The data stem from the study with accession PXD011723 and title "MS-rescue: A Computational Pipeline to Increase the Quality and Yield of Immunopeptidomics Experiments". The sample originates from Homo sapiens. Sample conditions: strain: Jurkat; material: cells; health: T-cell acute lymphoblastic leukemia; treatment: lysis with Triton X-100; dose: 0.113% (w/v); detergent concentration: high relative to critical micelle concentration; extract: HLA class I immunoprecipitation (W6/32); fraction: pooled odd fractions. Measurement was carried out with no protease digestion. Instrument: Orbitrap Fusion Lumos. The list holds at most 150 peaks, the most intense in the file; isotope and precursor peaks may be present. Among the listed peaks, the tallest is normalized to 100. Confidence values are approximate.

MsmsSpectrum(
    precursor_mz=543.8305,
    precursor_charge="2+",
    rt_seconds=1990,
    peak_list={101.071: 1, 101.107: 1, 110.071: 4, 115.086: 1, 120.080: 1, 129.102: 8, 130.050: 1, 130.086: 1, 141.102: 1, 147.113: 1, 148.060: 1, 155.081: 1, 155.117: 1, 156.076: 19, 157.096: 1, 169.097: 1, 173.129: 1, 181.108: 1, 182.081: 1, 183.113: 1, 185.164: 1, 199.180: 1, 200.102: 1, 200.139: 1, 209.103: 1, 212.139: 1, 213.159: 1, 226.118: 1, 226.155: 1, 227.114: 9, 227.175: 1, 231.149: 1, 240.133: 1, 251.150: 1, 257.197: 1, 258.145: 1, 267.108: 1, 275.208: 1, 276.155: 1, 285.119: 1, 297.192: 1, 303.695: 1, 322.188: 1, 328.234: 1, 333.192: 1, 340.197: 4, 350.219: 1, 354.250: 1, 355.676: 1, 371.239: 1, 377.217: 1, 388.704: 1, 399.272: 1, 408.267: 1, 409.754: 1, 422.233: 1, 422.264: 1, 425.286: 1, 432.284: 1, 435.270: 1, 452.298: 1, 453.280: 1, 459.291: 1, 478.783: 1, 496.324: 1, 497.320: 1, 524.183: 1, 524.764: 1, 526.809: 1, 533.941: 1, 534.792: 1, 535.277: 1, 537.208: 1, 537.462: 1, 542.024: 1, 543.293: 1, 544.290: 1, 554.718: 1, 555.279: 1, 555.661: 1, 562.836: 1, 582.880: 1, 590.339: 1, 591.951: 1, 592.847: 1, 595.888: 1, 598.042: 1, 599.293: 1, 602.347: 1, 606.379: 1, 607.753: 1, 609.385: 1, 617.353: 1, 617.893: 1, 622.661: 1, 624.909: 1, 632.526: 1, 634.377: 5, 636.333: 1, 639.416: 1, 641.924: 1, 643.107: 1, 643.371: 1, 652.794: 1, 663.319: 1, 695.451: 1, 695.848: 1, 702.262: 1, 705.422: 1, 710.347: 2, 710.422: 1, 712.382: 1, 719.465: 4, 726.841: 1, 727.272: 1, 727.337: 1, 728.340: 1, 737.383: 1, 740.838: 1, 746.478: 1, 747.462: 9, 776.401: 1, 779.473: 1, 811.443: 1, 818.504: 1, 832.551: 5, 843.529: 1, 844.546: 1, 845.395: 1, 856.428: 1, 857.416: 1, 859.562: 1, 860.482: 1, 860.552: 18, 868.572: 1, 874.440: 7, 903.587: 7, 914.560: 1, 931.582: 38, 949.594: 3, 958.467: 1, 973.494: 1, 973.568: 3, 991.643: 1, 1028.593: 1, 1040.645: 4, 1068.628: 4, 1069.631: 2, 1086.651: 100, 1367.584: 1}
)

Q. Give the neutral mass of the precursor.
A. It comes to 1085.646 Da, via (m/z − 1.00728) × 2.

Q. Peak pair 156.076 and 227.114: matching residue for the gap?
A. The gap is 71.038, which matches alanine (A), residue mass 71.037.

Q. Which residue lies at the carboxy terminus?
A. H, that is, histidine.

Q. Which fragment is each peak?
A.
- immonium H, 110.071
- y1, 156.076
- a2, 199.180
- y2-H2O, 209.103
- y2, 227.114
- b2, 227.175
- internal HI, 251.150
- y3-H2O, 322.188
- y3, 340.197
- y7-NH3^2, 422.233
- b7-NH3^2, 422.264
- y4-H2O, 435.270
- y4, 453.280
- b4, 497.320
- y5, 590.339
- a5, 606.379
- b5-NH3, 617.353
- b5, 634.377
- a6, 719.465
- b6, 747.462
- a7, 832.551
- y7, 860.482
- b7, 860.552
- a8, 903.587
- b8-NH3, 914.560
- b8, 931.582
- y8, 973.568
- prec, 1086.651

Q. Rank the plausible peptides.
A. LLNRHILAH (99%)

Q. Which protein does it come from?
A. Zinc finger protein 669 (ZNF669, Q96BR6), residues 203 to 211.